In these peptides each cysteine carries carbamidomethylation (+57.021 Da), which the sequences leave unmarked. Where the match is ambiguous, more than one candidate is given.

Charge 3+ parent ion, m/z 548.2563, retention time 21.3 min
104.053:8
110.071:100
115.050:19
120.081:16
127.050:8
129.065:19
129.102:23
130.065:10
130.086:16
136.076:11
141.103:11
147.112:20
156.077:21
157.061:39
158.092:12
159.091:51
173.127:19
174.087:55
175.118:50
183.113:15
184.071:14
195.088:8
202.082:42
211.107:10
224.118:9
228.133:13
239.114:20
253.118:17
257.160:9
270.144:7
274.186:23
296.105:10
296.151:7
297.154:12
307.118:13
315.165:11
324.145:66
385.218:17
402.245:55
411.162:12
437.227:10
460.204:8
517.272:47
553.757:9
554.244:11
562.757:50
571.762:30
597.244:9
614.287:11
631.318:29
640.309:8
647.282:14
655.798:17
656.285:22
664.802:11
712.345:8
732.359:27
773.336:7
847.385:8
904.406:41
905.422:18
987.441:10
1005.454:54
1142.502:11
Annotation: 175.12 [y1 +R]; 274.19 [y2 +V]; 402.25 [y3 +Q]; 517.27 [y4 +D]; 631.32 [y5 +N]; 732.36 [y6 +T]; 847.39 [y7 +D]; 904.41 [y8 +G]; 1005.45 [y9 +T]; 1142.50 [y10 +H]; 571.76 [y10^2]; 664.80 [y11^2 +W]; 202.08 [b2 +NS]; 315.17 [b3 +L]; 158.09 [y1-NH3]; 257.16 [y2-NH3]; 385.22 [y3-NH3]; 614.29 [y5-NH3]; 987.44 [y9-H2O]; 562.76 [y10-H2O^2]; 655.80 [y11-H2O^2]; 656.29 [y11-NH3^2]; 712.35 [y12-H2O^2]; 184.07 [b2-H2O]; 297.15 [b3-H2O]; 174.09 [a2]; 228.13 [int. QV]; 239.11 [int. HT]; 296.15 [int. WH-CO]; 324.15 [int. WH]; 411.16 [int. HTGD]; 437.23 [int. LWH]; 110.07 [immonium H]; 159.09 [immonium W]
Likeliest peptide: NSLWHTGDTNDQVR
Conf.: almost certain, 99%
Molecular formula: C68H103N23O25 | Share of listed intensity explained: 70% | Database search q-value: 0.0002 | Order not fixed by the main ion series: N1-S2

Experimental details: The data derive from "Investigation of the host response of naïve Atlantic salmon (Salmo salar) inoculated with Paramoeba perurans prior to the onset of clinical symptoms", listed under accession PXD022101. Derived from Salmo salar. Conditions of this sample: material: blood serum. Digestion: trypsin. Spectra were acquired by HCD fragmentation; the instrument was Q Exactive.